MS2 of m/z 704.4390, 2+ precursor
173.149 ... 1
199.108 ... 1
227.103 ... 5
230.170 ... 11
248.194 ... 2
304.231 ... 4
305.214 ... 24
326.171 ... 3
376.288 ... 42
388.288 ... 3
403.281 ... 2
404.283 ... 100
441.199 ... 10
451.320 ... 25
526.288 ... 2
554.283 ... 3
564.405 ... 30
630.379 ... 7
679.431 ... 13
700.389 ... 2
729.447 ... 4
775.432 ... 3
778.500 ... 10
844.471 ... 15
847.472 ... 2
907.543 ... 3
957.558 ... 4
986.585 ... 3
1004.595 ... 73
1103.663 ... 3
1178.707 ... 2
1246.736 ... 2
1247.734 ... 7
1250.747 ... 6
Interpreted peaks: internal PE-CO at 199.108; internal PE at 227.103; whole tag at 305.214; internal PEV at 326.171; a(1) at 376.288; b(1) at 404.283; internal PEVD at 441.199; y(1) at 451.320; internal PEVDI at 554.283; y(2) at 564.405; b(3) at 630.379; y(3) at 679.431; b(4) at 729.447; y(4) at 778.500; b(5) at 844.471; y(5) at 907.543; b(6) at 957.558; y(6)-H2O at 986.585; y(6) at 1004.595
Candidate: [TMTpro]-VPEVDIK[TMTpro]
Estimated confidence: almost certain
Modifications: a TMTpro tag on the N-terminus and a TMTpro tag on K7
Elemental formula: C52[13C]14H112N10[15N]4O18
Mass error: +0.3 ppm
Share of listed intensity explained: 88%
Bond coverage: 6 of 6
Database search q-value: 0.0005
Order not fixed by the main ion series: none

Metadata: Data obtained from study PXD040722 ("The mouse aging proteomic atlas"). This sample is of Mus musculus origin. Sample conditions: strain: C57BL/6J; genotype: wild type; mixed in run: ages 6, 15, 24 and 30 months. The digestion used trypsin. Spectra from Orbitrap Fusion Lumos.